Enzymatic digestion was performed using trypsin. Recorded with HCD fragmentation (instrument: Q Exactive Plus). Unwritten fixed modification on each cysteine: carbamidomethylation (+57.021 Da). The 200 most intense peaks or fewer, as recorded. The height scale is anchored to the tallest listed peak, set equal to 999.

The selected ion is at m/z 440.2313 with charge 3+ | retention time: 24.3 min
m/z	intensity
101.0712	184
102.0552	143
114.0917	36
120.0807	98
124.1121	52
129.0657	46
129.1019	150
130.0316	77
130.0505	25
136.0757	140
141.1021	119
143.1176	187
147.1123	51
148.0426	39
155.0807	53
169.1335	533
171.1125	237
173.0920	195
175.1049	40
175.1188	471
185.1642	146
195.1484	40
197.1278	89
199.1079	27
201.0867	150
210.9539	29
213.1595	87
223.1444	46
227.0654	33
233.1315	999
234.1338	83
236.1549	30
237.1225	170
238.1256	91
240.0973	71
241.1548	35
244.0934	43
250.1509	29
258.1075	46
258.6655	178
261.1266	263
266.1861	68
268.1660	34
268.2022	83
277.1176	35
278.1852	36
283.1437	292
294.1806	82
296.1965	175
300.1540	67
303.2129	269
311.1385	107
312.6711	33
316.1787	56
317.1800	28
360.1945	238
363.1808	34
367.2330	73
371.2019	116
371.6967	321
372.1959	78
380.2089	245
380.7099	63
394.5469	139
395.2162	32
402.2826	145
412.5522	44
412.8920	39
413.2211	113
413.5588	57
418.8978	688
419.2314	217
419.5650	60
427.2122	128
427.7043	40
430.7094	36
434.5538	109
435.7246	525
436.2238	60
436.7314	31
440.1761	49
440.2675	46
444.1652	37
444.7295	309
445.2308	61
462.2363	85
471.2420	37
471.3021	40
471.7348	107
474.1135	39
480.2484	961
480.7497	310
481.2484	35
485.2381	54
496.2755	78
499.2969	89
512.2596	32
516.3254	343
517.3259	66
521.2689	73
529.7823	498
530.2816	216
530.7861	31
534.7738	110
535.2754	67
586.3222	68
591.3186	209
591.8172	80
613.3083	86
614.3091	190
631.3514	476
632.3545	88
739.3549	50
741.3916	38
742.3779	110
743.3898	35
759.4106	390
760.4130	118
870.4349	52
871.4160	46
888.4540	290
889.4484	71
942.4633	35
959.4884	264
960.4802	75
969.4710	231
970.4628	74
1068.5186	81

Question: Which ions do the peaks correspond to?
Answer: 175.12 y(1)+ +R, 303.21 y(2)+ +K, 402.28 y(3)+ +V, 516.33 y(4)+ +N, 258.67 y(4)++, 631.35 y(5)+ +D, 316.18 y(5)++, 759.41 y(6)+ +Q, 380.21 y(6)++, 888.45 y(7)+ +E, 444.73 y(7)++, 959.49 y(8)+ +A, 480.25 y(8)++, 529.78 y(9)++ +V, 586.32 y(10)++ +L, 261.13 b(2)+ +M(ox)L, 360.19 b(3)+ +V, 499.30 y(4)-NH3+, 250.15 y(4)-NH3++, 742.38 y(6)-NH3+, 371.20 y(6)-H2O++, 371.70 y(6)-NH3++, 870.43 y(7)-H2O+, 435.72 y(7)-H2O++, 942.46 y(8)-NH3+, 471.24 y(8)-H2O++, 471.73 y(8)-NH3++, 521.27 y(9)-NH3++, 197.13 b(2)-CH4SO+, 296.20 b(3)-CH4SO+, 367.23 b(4)-CH4SO+, 413.22 b(4)-H2O+, 496.28 b(5)-CH4SO+, 233.13 a(2)+, 418.90 prec-CH4SO+++, 434.55 prec-NH3+++, 143.12 int VA-CO, 171.11 int VA, 173.09 int AE-CO, 185.16 int LV-CO, 201.09 int AE, 213.16 int LV, 240.10 int EQ-H2O, 244.09 int QD, 258.11 int EQ, 300.15 int VAE, 101.07 immonium Q, 102.06 immonium E, 234.13 a(2)+ 13C, 372.20 y(6)-NH3++ 13C, 380.71 y(6)++ 13C, 419.23 prec-CH4SO+++ 13C, 419.57 prec-CH4SO+++ 13C2, 436.22 y(7)-H2O++ 13C, 445.23 y(7)++ 13C, 480.75 y(8)++ 13C, 481.25 y(8)++ 13C2, 517.33 y(4)+ 13C, 530.28 y(9)++ 13C, 530.79 y(9)++ 13C2, 632.35 y(5)+ 13C, 760.41 y(6)+ 13C

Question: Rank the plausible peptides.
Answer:
- M(ox)LVAEQDNVKR [very strong, 99%]

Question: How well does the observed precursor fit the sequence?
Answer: The expected m/z is 440.2310, making the error +0.7 ppm.